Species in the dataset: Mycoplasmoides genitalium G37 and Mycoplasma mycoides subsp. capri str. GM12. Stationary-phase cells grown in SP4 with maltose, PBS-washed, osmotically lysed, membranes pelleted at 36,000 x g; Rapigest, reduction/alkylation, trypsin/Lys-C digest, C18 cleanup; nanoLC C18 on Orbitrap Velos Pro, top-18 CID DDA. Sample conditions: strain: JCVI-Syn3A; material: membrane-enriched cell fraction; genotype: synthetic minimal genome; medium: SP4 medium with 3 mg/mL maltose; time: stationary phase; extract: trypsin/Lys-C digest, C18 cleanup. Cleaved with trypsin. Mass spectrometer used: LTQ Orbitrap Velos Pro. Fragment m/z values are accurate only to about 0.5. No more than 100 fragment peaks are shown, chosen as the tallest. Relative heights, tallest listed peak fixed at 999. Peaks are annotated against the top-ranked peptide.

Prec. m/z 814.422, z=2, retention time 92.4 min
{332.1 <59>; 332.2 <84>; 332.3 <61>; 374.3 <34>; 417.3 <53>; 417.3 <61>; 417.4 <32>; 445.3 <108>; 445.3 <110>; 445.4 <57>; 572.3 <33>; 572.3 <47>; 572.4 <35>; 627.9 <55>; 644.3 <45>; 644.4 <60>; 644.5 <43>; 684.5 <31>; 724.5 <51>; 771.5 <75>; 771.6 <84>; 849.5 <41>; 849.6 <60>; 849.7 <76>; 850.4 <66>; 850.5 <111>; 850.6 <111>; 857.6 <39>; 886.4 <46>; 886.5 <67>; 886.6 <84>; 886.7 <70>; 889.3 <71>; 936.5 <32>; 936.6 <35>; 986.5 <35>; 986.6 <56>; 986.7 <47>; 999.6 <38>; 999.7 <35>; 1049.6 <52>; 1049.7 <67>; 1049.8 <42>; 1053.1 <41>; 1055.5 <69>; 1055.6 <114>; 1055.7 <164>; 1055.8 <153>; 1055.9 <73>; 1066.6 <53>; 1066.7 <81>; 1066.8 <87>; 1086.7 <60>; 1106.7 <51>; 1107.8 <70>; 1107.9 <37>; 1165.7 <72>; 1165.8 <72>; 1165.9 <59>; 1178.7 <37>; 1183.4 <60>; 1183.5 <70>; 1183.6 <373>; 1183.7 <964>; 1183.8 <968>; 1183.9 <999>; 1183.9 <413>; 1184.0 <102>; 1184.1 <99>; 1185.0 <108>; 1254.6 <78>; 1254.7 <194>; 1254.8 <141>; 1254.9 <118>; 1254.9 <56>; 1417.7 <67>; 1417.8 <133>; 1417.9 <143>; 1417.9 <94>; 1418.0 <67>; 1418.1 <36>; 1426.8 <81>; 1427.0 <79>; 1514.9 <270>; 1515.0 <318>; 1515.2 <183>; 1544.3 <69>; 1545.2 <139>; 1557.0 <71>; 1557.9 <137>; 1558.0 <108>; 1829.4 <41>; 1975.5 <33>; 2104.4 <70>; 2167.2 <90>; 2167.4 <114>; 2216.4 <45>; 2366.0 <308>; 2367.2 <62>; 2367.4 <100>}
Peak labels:
mz,ion
771.6,y7
886.6,y8 +D
999.6,y9 +L
1183.9,y11 +PS
1254.7,y12 +A
627.9,y12++
1417.9,y13 +Y
1515.0,y14 +P
374.3,b3 +LPY
445.3,b4 +A
857.6,b8
1165.7,y11-H2O
724.5,b7-H2O
417.3,a4
Suggested sequence: LPYAPSLDTAGFFTK
Confidence: 0.80